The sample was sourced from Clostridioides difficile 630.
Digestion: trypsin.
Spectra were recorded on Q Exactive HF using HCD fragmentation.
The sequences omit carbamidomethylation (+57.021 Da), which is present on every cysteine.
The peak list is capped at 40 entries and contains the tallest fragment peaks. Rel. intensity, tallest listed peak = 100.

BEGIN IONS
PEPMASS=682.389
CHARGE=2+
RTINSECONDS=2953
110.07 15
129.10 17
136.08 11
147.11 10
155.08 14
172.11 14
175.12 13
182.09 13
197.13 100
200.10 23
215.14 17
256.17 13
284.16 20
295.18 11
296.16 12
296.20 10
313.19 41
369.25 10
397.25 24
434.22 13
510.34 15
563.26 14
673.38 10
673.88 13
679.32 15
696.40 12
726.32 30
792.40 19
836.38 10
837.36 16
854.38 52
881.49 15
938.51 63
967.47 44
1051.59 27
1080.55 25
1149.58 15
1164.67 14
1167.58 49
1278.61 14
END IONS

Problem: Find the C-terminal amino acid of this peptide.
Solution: It is lysine (K).

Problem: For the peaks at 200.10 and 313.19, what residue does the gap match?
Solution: They sit 113.09 apart, and that matches leucine or isoleucine (L/I) (residue mass 113.08).

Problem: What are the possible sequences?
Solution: QALLGGQGELHIK
Reliability: 99%

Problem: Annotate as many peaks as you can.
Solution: {"147.11": "y_1", "510.34": "y_4", "696.40": "y_6", "881.49": "y_8", "938.51": "y_9", "1051.59": "y_10", "1164.67": "y_11", "200.10": "b_2", "313.19": "b_3", "129.10": "y_1-H2O", "182.09": "b_2-H2O", "295.18": "b_3-H2O", "296.16": "b_3-NH3", "172.11": "a_2", "673.38": "precursor-H2O(2+)", "673.88": "precursor-NH3(2+)", "110.07": "imm. H"}

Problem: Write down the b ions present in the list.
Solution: b2 and b3.

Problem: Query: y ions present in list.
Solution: y1, y4, y6, y8, y9, y10 and y11.